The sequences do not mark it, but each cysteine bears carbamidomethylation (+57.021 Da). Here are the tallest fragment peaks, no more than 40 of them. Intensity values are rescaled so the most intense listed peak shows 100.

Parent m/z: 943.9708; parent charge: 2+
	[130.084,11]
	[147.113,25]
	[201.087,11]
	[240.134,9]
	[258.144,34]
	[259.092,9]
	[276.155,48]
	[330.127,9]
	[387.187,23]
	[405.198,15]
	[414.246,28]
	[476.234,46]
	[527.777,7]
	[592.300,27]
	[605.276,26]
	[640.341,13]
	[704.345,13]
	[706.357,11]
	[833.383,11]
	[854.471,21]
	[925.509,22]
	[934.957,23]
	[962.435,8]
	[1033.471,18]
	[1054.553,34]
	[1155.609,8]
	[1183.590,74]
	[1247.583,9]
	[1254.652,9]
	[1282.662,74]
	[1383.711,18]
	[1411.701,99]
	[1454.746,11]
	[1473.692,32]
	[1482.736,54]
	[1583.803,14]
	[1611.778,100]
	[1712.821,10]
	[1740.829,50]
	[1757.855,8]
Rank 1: SLGRPETIAEEVEAEEK - almost certain, 99%
Formula: C79H131N21O32
Calculated monoisotopic mass: 1885.9269 Da
Backbone bonds with an ion: 12 of 16
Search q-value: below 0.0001
Order not shown by the fragments: S1-G3, P5-E6, T7-I8
Interpreted peaks:
130.084 → y1-NH3
147.113 → y1
201.087 → int AE
240.134 → b3-H2O
258.144 → b3
259.092 → int EE
276.155 → y2
330.127 → int AEE
387.187 → y3-H2O
405.198 → y3
414.246 → b4
476.234 → y4
527.777 → b10++
592.300 → b11++
605.276 → y5
640.341 → b6
704.345 → y6
706.357 → b13++
833.383 → y7
854.471 → b8
925.509 → b9
934.957 → prec-H2O++
962.435 → y8
1033.471 → y9
1054.553 → b10
1183.590 → b11
1247.583 → y11
1282.662 → b12
1383.711 → a13
1411.701 → b13
1454.746 → a14
1473.692 → y13
1482.736 → b14
1611.778 → b15
1712.821 → a16
1740.829 → b16

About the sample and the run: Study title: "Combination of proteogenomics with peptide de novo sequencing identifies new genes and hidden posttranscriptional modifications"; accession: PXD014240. Organism: Sordaria macrospora. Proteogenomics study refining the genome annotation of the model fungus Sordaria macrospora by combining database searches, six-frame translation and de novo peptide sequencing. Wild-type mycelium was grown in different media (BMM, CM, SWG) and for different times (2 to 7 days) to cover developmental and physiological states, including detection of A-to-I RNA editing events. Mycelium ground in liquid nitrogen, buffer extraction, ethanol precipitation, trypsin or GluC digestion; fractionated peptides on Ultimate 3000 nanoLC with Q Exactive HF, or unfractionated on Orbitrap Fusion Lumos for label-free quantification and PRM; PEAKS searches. The sample: strain: R19027 (wild type); genotype: wild type; genome: PRJNA391581; material: mycelium; time: 7 days; medium: BMM liquid medium; method: trypsin digestion, pH 8. Enzyme used for proteolysis: trypsin.